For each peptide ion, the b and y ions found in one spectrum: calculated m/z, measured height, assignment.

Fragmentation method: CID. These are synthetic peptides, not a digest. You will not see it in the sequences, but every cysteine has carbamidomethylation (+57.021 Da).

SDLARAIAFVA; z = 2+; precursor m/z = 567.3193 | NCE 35
(189.123, 5) [y_2+]
(336.192, 5) [y_3+]
(407.229, 7) [y_4+]
(466.290, 13) [y_9++]
(473.261, 16) [b_9++]
(520.313, 1) [y_5+]
(522.795, 100) [b_10++]
(523.803, 2) [y_10++]
(543.289, 2) [b_5+]
(727.410, 16) [b_7+]
(798.447, 12) [b_8+]
(931.572, 9) [y_9+]
(945.515, 24) [b_9+]

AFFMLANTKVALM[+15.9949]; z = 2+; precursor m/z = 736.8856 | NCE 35
(219.113, 2) [b_2+]
(279.137, 43) [y_2+]
(350.174, 22) [y_3+]
(366.181, 17) [b_3+]
(396.718, 2) [y_7++]
(449.243, 21) [y_4+]
(488.778, 2) [y_9++]
(497.222, 16) [b_4+]
(554.299, 5) [y_10++]
(562.302, 3) [b_10++]
(577.338, 36) [y_5+]
(597.821, 13) [b_11++]
(610.306, 53) [b_5+]
(627.833, 20) [y_11++]
(654.363, 18) [b_12++]
(678.385, 38) [y_6+]
(681.343, 60) [b_6+]
(701.367, 3) [y_12++]
(792.428, 72) [y_7+]
(795.386, 10) [b_7+]
(863.466, 88) [y_8+]
(896.433, 23) [b_8+]
(976.550, 32) [y_9+]
(1024.528, 24) [b_9+]
(1107.590, 13) [y_10+]
(1123.597, 57) [b_10+]
(1194.634, 97) [b_11+]
(1254.658, 2) [y_11+]
(1307.718, 100) [b_12+]

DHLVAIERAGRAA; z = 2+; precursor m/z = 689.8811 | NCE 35
(253.093, 4) [b_2+]
(366.177, 6) [b_3+]
(445.252, 1) [y_5+]
(465.246, 2) [b_4+]
(536.283, 2) [b_5+]
(563.838, 3) [y_11++]
(601.353, 9) [y_6+]
(609.839, 7) [b_11++]
(632.368, 100) [y_12++]
(645.357, 6) [b_12++]
(649.367, 2) [b_6+]
(778.409, 2) [b_7+]
(914.517, 1) [y_9+]
(1013.585, 1) [y_10+]

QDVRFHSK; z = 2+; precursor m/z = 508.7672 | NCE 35
(234.145, 10) [y_2+]
(244.093, 5) [b_2+]
(387.224, 100) [y_6++]
(392.198, 5) [b_6++]
(435.714, 30) [b_7++]
(444.738, 15) [y_7++]
(773.442, 20) [y_6+]
(783.390, 20) [b_6+]
(870.422, 10) [b_7+]
(888.469, 10) [y_7+]